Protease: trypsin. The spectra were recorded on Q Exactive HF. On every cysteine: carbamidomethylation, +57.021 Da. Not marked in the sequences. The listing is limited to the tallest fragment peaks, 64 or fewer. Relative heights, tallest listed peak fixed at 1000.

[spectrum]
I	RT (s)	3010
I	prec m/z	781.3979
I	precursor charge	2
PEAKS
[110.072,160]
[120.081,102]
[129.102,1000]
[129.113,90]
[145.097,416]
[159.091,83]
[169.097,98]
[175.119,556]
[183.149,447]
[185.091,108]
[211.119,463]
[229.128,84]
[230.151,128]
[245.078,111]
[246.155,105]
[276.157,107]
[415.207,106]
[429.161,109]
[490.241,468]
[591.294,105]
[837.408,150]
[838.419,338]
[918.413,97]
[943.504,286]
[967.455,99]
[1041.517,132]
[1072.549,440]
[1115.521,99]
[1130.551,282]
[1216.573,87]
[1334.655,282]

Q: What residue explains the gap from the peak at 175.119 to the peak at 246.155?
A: The match is alanine (A): gap 71.036, residue mass 71.037.

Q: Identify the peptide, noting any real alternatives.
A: ARFDEANNIVWAR (99%)

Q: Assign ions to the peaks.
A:
mz,ion
175.119,y1
246.155,y2
943.504,y8
1072.549,y9
1334.655,y11
490.241,b4
918.413,b8
1130.551,b10
229.128,y2-NH3
415.207,y3-NH3
211.119,b2-NH3
245.078,int DE
120.081,imm. F
129.113,imm. R
159.091,imm. W